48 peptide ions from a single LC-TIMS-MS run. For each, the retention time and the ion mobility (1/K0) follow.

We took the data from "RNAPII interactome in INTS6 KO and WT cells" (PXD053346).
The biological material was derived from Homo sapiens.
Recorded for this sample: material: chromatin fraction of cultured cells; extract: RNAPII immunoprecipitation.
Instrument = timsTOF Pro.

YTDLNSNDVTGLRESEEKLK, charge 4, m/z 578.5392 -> 1/K0 0.829, RT 20.1 min
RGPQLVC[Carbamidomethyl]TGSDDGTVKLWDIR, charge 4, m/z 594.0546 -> 1/K0 0.851, RT 27.8 min
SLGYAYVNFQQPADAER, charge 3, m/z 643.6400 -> 1/K0 0.850, RT 28.1 min
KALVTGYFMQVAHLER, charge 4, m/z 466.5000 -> 1/K0 0.788, RT 29.5 min
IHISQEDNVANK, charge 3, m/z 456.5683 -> 1/K0 0.698, RT 10.8 min
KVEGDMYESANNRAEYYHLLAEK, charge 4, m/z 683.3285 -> 1/K0 0.907, RT 21.7 min
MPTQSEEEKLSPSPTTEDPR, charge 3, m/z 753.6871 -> 1/K0 0.891, RT 15.5 min
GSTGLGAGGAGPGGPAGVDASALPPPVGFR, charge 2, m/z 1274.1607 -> 1/K0 1.268, RT 32.2 min
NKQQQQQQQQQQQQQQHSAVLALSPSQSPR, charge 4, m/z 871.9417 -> 1/K0 1.020, RT 14.9 min
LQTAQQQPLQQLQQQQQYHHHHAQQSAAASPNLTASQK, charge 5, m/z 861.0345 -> 1/K0 0.940, RT 15.7 min
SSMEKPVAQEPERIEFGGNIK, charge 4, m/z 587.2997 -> 1/K0 0.834, RT 19.7 min
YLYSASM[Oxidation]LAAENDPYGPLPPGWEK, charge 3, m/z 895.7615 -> 1/K0 0.966, RT 34.9 min
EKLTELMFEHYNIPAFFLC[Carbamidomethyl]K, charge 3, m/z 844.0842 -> 1/K0 0.956, RT 41.9 min
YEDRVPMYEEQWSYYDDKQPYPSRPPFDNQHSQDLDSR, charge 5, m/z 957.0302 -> 1/K0 0.952, RT 26.6 min
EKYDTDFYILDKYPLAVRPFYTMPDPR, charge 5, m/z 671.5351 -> 1/K0 0.925, RT 38.3 min
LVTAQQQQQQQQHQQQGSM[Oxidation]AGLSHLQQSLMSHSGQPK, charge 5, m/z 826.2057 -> 1/K0 1.002, RT 20.1 min
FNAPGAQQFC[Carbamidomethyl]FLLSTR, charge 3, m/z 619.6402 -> 1/K0 0.852, RT 38.9 min
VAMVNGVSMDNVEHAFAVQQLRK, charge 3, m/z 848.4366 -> 1/K0 1.069, RT 30.6 min
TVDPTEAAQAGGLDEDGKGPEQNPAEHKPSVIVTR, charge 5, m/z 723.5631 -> 1/K0 0.934, RT 19.2 min
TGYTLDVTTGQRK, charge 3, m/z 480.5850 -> 1/K0 0.800, RT 15.6 min
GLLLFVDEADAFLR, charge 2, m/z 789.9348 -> 1/K0 1.054, RT 42.9 min
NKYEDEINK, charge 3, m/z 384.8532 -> 1/K0 0.673, RT 9.2 min
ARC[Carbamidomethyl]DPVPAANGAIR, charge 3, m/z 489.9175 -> 1/K0 0.775, RT 13.2 min
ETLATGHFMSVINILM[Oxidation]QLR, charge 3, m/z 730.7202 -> 1/K0 0.980, RT 42.8 min
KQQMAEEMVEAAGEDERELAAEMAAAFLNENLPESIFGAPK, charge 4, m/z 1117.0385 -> 1/K0 1.165, RT 42.9 min
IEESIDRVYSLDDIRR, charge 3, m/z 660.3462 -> 1/K0 0.897, RT 24.1 min
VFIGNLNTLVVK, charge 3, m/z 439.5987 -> 1/K0 0.749, RT 33.7 min
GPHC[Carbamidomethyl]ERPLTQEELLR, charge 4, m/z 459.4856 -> 1/K0 0.790, RT 16.1 min
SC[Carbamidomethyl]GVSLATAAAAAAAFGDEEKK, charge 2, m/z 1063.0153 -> 1/K0 1.320, RT 32.8 min
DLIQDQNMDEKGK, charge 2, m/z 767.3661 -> 1/K0 1.017, RT 13.8 min
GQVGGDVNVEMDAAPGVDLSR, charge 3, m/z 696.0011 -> 1/K0 0.955, RT 27.4 min
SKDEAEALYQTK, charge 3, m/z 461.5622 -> 1/K0 0.774, RT 12.4 min
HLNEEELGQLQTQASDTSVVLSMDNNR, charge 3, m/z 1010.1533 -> 1/K0 1.027, RT 30.2 min
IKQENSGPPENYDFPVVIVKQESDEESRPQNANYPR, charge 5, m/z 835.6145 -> 1/K0 0.991, RT 26.2 min
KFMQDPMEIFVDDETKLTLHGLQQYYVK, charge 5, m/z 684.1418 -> 1/K0 0.879, RT 42.0 min
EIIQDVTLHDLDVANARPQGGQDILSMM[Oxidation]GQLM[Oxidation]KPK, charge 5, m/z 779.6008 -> 1/K0 1.021, RT 31.9 min
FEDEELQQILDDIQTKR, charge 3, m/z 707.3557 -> 1/K0 0.935, RT 40.9 min
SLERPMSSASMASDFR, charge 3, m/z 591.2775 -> 1/K0 0.810, RT 20.7 min
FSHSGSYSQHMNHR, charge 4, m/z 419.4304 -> 1/K0 0.713, RT 6.3 min
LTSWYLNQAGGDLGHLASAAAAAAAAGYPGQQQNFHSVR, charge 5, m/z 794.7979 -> 1/K0 1.015, RT 40.9 min
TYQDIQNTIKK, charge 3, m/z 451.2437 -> 1/K0 0.733, RT 13.9 min
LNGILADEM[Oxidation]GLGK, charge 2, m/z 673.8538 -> 1/K0 0.947, RT 24.4 min
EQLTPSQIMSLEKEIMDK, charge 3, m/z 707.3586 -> 1/K0 0.909, RT 37.8 min
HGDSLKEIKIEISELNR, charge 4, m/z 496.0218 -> 1/K0 0.808, RT 26.1 min
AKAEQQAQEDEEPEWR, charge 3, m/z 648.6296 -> 1/K0 0.788, RT 13.0 min
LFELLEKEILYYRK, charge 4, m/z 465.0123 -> 1/K0 0.756, RT 37.9 min
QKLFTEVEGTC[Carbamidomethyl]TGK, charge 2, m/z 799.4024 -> 1/K0 1.008, RT 16.6 min
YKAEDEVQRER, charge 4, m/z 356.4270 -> 1/K0 0.690, RT 7.4 min